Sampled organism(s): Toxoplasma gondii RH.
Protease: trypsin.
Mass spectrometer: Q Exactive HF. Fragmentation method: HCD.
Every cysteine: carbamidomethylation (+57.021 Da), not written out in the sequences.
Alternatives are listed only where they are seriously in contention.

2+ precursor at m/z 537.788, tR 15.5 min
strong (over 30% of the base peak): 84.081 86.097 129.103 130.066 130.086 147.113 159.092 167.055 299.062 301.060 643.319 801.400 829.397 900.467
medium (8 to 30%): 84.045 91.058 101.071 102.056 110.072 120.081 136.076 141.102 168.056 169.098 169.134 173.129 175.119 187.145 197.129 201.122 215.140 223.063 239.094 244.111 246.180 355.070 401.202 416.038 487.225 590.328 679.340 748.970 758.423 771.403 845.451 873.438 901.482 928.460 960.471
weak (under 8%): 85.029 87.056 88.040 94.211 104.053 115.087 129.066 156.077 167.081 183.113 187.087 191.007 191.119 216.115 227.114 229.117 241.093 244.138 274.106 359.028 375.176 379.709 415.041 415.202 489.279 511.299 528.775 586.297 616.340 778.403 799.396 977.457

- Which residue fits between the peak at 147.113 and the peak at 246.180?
  The observed gap, 99.067, agrees with the residue mass of valine (V), 99.068.

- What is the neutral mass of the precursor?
  The m/z less the proton mass (1.00728), all multiplied by 2, is 1073.561 Da.

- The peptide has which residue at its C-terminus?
  Lysine, symbol K.

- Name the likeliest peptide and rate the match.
  SRNEVGWVK
Match probability: 99%

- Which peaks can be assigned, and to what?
  84.045 -> Imm-E-H2O, 84.081 -> Imm-K-NH3, 87.056 -> Imm-N, 102.056 -> Imm-E, 129.103 -> y1-H2O, 130.086 -> y1-NH3, 147.113 -> y1, 159.092 -> Imm-W, 227.114 -> b2-NH3, 244.138 -> b2, 246.180 -> y2, 415.202 -> b7++, 487.225 -> b4, 489.279 -> y4, 528.775 -> prec-H2O++, 586.297 -> b5, 643.319 -> b6, 801.400 -> a7, 829.397 -> b7, 900.467 -> a8, 928.460 -> b8

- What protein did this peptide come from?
  Rhoptry protein 4 (ROP4, Q5Y808), residues 349 to 357.

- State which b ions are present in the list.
  b2, b4, b5, b6, b7 and b8.

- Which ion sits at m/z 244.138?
  The peak at m/z 244.138 belongs to b2, i.e. the first 2 residues (SR), charge 1+.

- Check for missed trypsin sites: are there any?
  The number of missed sites is 1: after R2.